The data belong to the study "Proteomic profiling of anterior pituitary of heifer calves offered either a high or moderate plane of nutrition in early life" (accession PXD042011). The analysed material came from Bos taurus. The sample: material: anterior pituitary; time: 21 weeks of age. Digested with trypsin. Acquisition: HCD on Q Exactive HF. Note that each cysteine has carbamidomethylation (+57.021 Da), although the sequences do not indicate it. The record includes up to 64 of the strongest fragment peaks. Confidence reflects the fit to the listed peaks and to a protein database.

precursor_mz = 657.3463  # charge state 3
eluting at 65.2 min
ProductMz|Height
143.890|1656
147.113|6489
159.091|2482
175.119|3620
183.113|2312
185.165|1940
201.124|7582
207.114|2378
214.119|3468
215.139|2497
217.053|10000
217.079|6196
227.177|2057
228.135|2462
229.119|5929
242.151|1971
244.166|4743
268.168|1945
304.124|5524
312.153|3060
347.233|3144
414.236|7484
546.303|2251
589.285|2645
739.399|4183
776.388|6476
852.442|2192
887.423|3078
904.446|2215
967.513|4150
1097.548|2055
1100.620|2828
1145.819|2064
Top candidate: LDVKAPDVEVQGADWSLK, 0.90
Theoretical neutral mass: 1969.0157 Da; Mass error: +0.7 ppm; Bonds covered: 7 of 17; Species: Bos taurus; Residues whose order the peaks leave open: L1-D2, V3-D7, V8-E9, G12-W15, S16-L17
Marked peaks: [(201.12, "a(2)"), (414.24, "DVKA internal"), (147.11, "y(1)"), (776.39, "y(7)"), (229.12, "b(2)"), (739.40, "b(7)"), (967.51, "b(9)"), (347.23, "y(3)"), (887.42, "y(8)-NH3"), (312.15, "PDV internal"), (159.09, "W immonium"), (904.45, "y(8)")]